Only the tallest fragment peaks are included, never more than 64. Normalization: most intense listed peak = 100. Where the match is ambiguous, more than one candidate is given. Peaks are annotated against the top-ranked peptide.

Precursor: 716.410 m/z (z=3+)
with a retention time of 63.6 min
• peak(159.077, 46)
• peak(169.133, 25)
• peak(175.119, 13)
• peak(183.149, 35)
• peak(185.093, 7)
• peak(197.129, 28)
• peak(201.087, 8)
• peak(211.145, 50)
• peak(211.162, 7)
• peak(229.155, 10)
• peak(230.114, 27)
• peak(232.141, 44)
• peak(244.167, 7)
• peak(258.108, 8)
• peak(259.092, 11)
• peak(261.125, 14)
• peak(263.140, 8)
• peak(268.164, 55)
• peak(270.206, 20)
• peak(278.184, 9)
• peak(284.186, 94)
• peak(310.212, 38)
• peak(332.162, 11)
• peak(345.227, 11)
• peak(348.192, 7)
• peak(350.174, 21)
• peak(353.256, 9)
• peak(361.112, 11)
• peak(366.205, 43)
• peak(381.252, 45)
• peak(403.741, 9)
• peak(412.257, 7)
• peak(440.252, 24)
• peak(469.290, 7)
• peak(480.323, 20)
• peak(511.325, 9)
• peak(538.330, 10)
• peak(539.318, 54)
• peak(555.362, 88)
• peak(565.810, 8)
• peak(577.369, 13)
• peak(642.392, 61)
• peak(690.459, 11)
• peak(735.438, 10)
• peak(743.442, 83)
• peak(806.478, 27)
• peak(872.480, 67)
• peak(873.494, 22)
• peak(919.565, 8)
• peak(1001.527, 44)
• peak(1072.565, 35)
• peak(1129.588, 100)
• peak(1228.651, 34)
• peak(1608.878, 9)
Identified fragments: y11 = 1129.588, y5 = 555.362, y7 = 743.442, y8 = 872.480, y6 = 642.392, int. PVA = 268.164, b6 = 539.318, int. PI = 211.145, b2 = 159.077, int. APIV = 381.252, y9 = 1001.527, y2 = 232.141, int. PIV = 310.212, int. PI-CO = 183.149, y10 = 1072.565, y12 = 1228.651, int. VP = 197.129, b9 = 806.478, b3 = 230.114, int. VP-CO = 169.133, b5 = 440.252, int. PIVPVA = 577.369, y1 = 175.119, y3 = 345.227, int. EE = 259.092, y5-NH3 = 538.330, b8 = 735.438, y5^2 = 278.184, a6 = 511.325, y16 = 1608.878, int. AE = 201.087, b10 = 919.565, int. GAE = 258.108, int. SP = 185.093, a5 = 412.257
Match: TGAPIVPVAIVGAEETSPLLGR
Assignment confidence: 99%
Other contenders: n/a
Modified residues: none | Intensity explained: 77% | Backbone bonds with an ion: 17 of 21 | From protein: Acyltransferase (MXAN_4028, Q1D566) | Protein positions: 475-496 | Measured neutral mass: 2146.208 Da | Residues the ladder does not order: T1-G2, P4-I5, P7-V8, P18-L19

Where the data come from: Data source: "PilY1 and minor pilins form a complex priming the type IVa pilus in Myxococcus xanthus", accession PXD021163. Sample species: Myxococcus xanthus DK 1622. Sample conditions: strain: DK1622 derivative. Digestion: trypsin. Note that the instrument was Q Exactive.